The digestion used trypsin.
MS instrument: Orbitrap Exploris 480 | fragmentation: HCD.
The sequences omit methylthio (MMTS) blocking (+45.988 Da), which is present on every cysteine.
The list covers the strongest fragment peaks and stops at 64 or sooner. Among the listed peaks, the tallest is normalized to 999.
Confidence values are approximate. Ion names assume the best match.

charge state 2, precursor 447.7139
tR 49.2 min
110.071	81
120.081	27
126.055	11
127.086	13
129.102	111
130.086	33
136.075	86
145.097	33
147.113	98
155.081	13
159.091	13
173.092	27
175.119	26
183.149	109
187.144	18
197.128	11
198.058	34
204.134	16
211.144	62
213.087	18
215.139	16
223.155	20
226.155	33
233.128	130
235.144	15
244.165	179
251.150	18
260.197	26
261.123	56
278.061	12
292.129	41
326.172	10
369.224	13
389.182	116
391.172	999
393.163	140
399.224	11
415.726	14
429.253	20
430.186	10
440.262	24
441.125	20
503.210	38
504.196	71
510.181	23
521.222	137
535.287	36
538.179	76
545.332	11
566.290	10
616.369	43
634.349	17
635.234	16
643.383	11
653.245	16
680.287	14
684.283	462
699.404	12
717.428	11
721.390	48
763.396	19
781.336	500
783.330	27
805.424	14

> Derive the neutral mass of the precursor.
893.413 Da = 2 × (m/z − 1.00728).

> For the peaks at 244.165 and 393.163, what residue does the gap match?
The distance between the peaks is 148.998, which fits the residue mass of cysteine (C) with methylthio (MMTS) blocking, 148.997.

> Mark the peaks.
{"y1 +K": 147.113, "y2 +P": 244.165, "y3 +C": 393.163, "y4 +Q": 521.222, "y5 +Y": 684.283, "y6 +P": 781.336, "y6(2+)": 391.172, "b2 +LP": 211.144, "y1-H2O": 129.102, "y1-NH3": 130.086, "y2-H2O": 226.155, "y4-H2O": 503.210, "y4-NH3": 504.196, "a2": 183.149, "int(PY-CO)": 233.128, "int(PY)": 261.123, "int(QC)": 278.061, "int(YQ)": 292.129, "int(PYQ)": 389.182, "int(YQC)": 441.125, "int(PYQC)": 538.179, "int(PYQCP)": 635.234, "immonium Y": 136.075}

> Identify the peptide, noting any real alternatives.
LPYQCPK
Confidence in the match: secure

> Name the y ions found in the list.
y1, y2, y3, y4, y5 and y6.